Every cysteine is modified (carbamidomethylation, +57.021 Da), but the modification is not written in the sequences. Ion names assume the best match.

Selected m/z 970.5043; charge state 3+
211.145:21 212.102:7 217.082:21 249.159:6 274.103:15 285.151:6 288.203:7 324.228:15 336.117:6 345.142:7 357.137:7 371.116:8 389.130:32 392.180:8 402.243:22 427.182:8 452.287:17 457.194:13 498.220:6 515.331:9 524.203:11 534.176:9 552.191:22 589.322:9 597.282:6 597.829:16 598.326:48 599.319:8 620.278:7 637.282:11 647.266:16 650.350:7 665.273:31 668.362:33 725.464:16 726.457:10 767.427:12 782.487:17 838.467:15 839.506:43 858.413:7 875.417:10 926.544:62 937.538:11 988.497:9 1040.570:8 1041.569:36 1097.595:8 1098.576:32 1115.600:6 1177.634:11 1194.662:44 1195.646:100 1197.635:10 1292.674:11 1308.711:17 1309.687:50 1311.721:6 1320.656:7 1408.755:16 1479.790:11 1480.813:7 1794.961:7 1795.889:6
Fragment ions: 288.203 y2; 402.243 y3; 515.331 y4; 725.464 y6; 782.487 y7; 839.506 y8; 926.544 y9; 1040.570 y10; 1097.595 y11; 1194.662 y12; 597.829 y12^2+; 1308.711 y13; 217.082 b2; 274.103 b3; 389.130 b4; 552.191 b5; 665.273 b6; 875.417 b8; 988.497 b9; 1177.634 y12-17; 589.322 y12-17^2+; 1309.687 y25-18^2+; 371.116 b4-18; 534.176 b5-18; 647.266 b6-18; 1795.889 b17-17; 637.282 a6; 211.145 internal LP; 212.102 internal NP; 324.228 internal LPL; 336.117 internal GDY; 345.142 internal QTD; 392.180 internal DYL; 452.287 internal PLIQ; 668.362 internal PLIQTD
Proposed peptide: DTGDYLPLIQTDVAVNPGNSGGPLINLR (99%)
Modified residues: none | Calculated mass: 2908.4931 Da | Error: -0.7 ppm | Explained intensity: 59% | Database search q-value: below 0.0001 | From protein: Probable periplasmic serine endoprotease DegP-like (mucD, Q1LKM7) | Organism: Cupriavidus metallidurans

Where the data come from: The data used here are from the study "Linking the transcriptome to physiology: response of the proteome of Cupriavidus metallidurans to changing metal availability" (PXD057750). Organism(s): Cupriavidus metallidurans CH34. The protease used was trypsin. Instrument: Orbitrap Exploris 480, HCD.